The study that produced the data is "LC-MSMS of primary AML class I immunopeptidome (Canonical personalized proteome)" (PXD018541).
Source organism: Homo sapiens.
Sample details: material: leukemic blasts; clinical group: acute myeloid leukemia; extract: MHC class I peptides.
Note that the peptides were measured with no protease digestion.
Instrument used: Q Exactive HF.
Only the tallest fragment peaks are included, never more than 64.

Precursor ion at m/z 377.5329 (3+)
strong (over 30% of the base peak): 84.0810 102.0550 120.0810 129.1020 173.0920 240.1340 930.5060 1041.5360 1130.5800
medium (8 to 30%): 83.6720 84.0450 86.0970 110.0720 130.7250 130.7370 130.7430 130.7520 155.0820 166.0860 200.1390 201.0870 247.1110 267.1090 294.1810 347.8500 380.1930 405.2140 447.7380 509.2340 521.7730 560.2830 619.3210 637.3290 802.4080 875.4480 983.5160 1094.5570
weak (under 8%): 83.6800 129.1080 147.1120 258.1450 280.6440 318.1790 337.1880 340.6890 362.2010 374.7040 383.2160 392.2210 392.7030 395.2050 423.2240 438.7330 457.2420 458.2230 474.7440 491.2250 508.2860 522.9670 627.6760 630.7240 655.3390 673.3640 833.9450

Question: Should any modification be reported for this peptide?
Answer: No modifications to list.

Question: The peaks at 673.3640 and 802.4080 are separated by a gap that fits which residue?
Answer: The residue mass of glutamate (E) is 129.0426, which matches the gap of 129.0440.

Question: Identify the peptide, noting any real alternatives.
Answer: {"AEKELHEKF": "99%"}

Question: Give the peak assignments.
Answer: [(84.0450, "imm E-18"), (84.0810, "imm K-17"), (86.0970, "imm L/I"), (102.0550, "imm E"), (110.0720, "imm H"), (120.0810, "imm F"), (166.0860, "y1"), (173.0920, "a2"), (201.0870, "b2"), (280.6440, "y4(2+)"), (294.1810, "y2"), (337.1880, "y5(2+)"), (380.1930, "int. ELH"), (392.7030, "y6-18(2+)"), (395.2050, "int. HEK"), (405.2140, "y3-18"), (423.2240, "y3"), (457.2420, "y7-17(2+)"), (458.2230, "b4"), (474.7440, "b8-17(2+)"), (508.2860, "int. KELH"), (509.2340, "int. ELHE"), (560.2830, "y4"), (673.3640, "y5"), (802.4080, "y6"), (930.5060, "y7"), (1041.5360, "y8-18"), (1130.5800, "parent")]

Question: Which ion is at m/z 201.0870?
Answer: m/z 201.0870 represents b2, namely the first 2 residues (AE), charge 1+.

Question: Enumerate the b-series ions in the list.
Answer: b2 and b4.

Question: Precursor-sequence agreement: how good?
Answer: From the calculated m/z, 377.5329, an error of +0.1 ppm follows.

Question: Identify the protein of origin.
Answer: Septin-6 (SEPTIN6, Q14141), residues 360 to 368 (other genes whose proteins hold it: 1).